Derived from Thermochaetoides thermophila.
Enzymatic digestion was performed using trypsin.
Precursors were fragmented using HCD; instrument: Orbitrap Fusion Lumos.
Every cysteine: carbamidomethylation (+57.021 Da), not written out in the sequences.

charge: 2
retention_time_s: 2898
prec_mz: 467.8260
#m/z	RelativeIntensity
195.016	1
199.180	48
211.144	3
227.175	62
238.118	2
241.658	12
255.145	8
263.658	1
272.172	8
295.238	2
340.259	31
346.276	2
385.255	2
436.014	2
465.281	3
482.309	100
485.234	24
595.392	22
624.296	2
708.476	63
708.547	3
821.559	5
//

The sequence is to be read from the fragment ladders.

With m/z 467.8260 and charge 2+, the precursor has a neutral mass of 933.637 Da.

With water plus a proton (19.018) as the starting point, the y ladder from the C-terminus reads:
y2 272.172: +253.154 = a gap that fits P + R (order open)
y3 385.255: +113.083 = L/I
y4 482.309: +97.054 = P
y5 595.392: +113.083 = L/I
y6 708.476: +113.084 = L/I
y7 821.559: +113.083 = L/I
What is left from the last y ion to MH+: 113.09 = L/I

b-ion ladder, read starting at the N-terminus, from a single proton (1.007):
b2 227.175: +226.168 = tentatively L/I + L/I
b3 340.259: +113.084 = L/I

Result: LLLLPL[253.154], incomplete where a mass is shown. L stands for leucine or isoleucine, which have the same mass.

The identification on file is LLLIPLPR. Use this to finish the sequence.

Gap 253.154 -> PR (253.154)
Its calculated mass is 933.638 Da, and the precursor gives 933.637.

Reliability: 99%
Fragment assignments: 272.172 -> y2 | 385.255 -> y3 | 482.309 -> y4 | 241.658 -> y4^2 | 595.392 -> y5 | 708.476 -> y6 | 821.559 -> y7 | 227.175 -> b2 | 340.259 -> b3 | 255.145 -> y2-17 | 465.281 -> y4-17 | 199.180 -> a2 | 211.144 -> internal IP